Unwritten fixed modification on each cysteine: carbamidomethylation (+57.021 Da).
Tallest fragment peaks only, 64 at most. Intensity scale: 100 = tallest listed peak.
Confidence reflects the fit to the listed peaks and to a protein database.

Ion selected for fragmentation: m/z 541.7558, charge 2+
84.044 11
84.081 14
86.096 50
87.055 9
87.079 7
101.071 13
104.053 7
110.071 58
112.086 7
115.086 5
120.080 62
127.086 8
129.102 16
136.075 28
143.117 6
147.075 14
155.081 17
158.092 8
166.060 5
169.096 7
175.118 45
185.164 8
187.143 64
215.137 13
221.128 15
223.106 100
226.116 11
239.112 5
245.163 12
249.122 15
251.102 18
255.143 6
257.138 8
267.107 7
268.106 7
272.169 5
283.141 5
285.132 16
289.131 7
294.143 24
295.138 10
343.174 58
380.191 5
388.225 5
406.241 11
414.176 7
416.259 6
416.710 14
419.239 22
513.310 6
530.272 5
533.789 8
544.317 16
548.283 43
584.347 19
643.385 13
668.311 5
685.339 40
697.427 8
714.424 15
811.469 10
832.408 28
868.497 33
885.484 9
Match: SYFHEIMR
Confidence: secure
Formula: C49H71N13O13S
Calculated monoisotopic mass: 1081.5015 Da
Mass error: -4.1 ppm
Matched intensity: 58%
Bond coverage: 5 of 7
Assigned peaks: immonium E-H2O at 84.044, immonium L/I at 86.096, immonium M at 104.053, immonium H at 110.071, immonium R-NH3 at 112.086, immonium F at 120.080, immonium Y at 136.075, y_1-NH3 at 158.092, y_1 at 175.118, a_2 at 223.106, internal-HE-CO at 239.112, b_2 at 251.102, internal-FH-CO at 257.138, internal-HE at 267.107, internal-FH at 285.132, y_2-NH3 at 289.131, y_5++ at 343.174, internal-HEI at 380.191, internal-FHE at 414.176, y_6++ at 416.710, y_3 at 419.239, y_4-H2O at 530.272, y_4 at 548.283, y_5-NH3 at 668.311, y_5 at 685.339, y_6 at 832.408

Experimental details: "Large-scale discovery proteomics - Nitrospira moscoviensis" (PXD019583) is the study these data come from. Organism(s): Nitrospira moscoviensis. Sample conditions: run type: fraction series; strain: M-1; genome: NZ_CP011801.1; material: cells; medium: NOB mineral salts medium with nitrite; setting: membrane bioreactor, steady state; extract: soluble protein fraction, high pH reversed-phase fractionated; fraction: high pH fraction 4. Protein cleavage by trypsin. Acquired on Q Exactive.